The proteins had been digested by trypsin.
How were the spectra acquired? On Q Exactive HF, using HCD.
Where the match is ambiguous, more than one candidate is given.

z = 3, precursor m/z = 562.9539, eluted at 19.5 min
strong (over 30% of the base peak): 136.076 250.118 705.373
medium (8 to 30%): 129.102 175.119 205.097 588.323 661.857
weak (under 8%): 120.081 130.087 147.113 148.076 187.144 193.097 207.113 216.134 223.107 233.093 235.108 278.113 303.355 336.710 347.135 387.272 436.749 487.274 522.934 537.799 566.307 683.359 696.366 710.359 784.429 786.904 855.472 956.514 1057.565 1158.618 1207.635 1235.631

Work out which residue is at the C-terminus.
Arginine, i.e. R.

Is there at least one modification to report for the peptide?
Yes. Modification list: carbamidomethylation on the N-terminus.

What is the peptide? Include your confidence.
[+57.0215]-GYSFTTTAEREIVR
Confidence: 0.85
Also possible: another sequence or form - 0.15

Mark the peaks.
{"175.119": "y1", "387.272": "y3", "336.710": "y5^2+", "436.749": "y7^2+", "487.274": "y8^2+", "537.799": "y9^2+", "588.323": "y10^2+", "661.857": "y11^2+", "705.373": "y12^2+", "786.904": "y13^2+", "278.113": "b2", "784.429": "y6-NH3", "855.472": "y7-NH3", "956.514": "y8-NH3", "1057.565": "y9-NH3", "1158.618": "y10-NH3", "696.366": "y12-H2O^2+", "347.135": "b3-H2O", "250.118": "a2", "207.113": "internal-SF-CO", "235.108": "internal-SF", "120.081": "immonium F", "136.076": "immonium Y"}

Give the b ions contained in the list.
b2.

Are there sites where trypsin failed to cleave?
Cleavage was missed after R10, for a total of 1.

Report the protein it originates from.
Actin, cytoplasmic 2 (ACTG1, P63261), residues 197 to 210 (shared; other genes: 1).